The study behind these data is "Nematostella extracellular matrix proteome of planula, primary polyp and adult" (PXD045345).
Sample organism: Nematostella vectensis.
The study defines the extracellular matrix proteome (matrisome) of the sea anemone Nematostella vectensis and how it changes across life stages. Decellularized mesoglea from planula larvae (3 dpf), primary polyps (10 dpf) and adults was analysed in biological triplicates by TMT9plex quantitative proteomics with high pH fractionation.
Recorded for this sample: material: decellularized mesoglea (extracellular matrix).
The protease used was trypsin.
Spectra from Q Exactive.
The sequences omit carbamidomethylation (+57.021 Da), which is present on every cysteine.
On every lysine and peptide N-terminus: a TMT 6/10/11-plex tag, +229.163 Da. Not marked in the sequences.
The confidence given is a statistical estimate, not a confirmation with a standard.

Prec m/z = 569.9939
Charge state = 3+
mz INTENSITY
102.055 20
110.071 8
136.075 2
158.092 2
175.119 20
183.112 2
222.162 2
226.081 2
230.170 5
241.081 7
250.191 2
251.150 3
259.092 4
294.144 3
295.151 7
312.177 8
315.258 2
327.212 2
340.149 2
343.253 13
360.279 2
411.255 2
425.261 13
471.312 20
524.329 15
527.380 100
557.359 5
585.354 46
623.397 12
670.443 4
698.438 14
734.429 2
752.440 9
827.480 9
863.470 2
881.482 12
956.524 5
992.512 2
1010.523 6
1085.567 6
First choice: IQNLEEEVVIHR
How sure: very strong
Formula: C72[13C]4H127N20[15N]O23; Mass error: +4.7 ppm; Bond coverage: 11 of 11; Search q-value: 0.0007; Protein match: Uncharacterized protein (NEMVEDRAFT_v1g221287, A7T2A4); Species: Nematostella vectensis; Measured neutral mass: 1706.960 Da
Labelled peaks: 102.055 [imm(E)], 110.071 [imm(H)], 158.092 [y1-NH3], 175.119 [y1], 230.170 [cleaved tag], 241.081 [int(EE-H2O)], 251.150 [int(IH)], 259.092 [int(EE)], 295.151 [y2-NH3], 312.177 [y2], 315.258 [a1], 343.253 [b1], 425.261 [y3], 471.312 [b2], 524.329 [y4], 557.359 [a3], 585.354 [b3], 623.397 [y5], 670.443 [a4], 698.438 [b4], 734.429 [y6-H2O], 752.440 [y6], 827.480 [b5], 863.470 [y7-H2O], 881.482 [y7], 956.524 [b6], 992.512 [y8-H2O], 1010.523 [y8], 1085.567 [b7]